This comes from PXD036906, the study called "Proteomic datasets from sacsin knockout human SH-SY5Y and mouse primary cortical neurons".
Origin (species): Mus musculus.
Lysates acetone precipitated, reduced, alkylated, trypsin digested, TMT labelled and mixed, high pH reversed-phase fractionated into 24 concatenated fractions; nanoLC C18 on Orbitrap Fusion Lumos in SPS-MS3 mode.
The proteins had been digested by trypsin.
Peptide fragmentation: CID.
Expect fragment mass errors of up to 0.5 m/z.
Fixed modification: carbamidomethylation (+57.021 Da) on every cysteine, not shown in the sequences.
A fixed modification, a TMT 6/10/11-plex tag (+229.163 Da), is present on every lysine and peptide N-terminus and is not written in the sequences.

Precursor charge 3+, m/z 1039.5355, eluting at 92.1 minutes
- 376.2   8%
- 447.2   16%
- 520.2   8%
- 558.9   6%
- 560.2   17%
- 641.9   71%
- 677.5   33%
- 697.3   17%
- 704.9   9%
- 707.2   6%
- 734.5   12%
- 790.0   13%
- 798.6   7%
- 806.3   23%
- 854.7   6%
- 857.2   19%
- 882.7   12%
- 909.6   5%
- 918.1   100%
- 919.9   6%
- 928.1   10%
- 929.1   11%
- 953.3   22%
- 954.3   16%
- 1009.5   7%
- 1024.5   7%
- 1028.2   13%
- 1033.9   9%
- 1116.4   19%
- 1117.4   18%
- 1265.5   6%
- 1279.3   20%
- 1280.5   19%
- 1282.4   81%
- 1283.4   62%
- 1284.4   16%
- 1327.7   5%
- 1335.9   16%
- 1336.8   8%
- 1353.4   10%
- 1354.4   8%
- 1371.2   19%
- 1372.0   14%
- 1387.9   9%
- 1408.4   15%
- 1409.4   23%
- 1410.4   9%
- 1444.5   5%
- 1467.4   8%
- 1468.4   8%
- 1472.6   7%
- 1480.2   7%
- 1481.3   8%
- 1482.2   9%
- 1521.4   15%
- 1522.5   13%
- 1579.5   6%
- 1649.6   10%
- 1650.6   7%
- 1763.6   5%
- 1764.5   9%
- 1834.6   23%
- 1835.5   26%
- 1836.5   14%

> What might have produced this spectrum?
LNYSVFYYEIQNAPEQACHLAK
Confidence: 99%

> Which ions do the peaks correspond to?
376.2 [y(1)]; 447.2 [y(2)]; 560.2 [y(3)]; 641.9 [y(9)(2+)]; 677.5 [y(10)(2+)]; 697.3 [y(4)]; 704.9 [b(9)(2+)]; 707.2 [b(4)]; 734.5 [y(11)(2+)]; 806.3 [b(5)]; 854.7 [y(13)(2+)]; 857.2 [y(5)]; 882.7 [b(12)(2+)]; 918.1 [b(13)(2+)]; 928.1 [y(6)]; 953.3 [b(6)]; 954.3 [b(6) 13C]; 1116.4 [b(7)]; 1265.5 [y(9)-NH3]; 1279.3 [b(8) or b(19)(2+)]; 1282.4 [y(9)]; 1283.4 [y(9) 13C]; 1335.9 [b(20)(2+)]; 1353.4 [y(10)]; 1354.4 [y(10) 13C]; 1371.2 [b(21)(2+)]; 1387.9 [y(21)(2+)]; 1408.4 [b(9)]; 1467.4 [y(11)]; 1468.4 [y(11) 13C]; 1521.4 [b(10)]; 1522.5 [b(10) 13C]; 1649.6 [b(11)]; 1650.6 [b(11) 13C]; 1763.6 [b(12)]; 1834.6 [b(13)]; 1835.5 [b(13) 13C]

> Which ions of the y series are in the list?
y1, y2, y3, y4, y5, y6, y9, y10, y11, y13 and y21.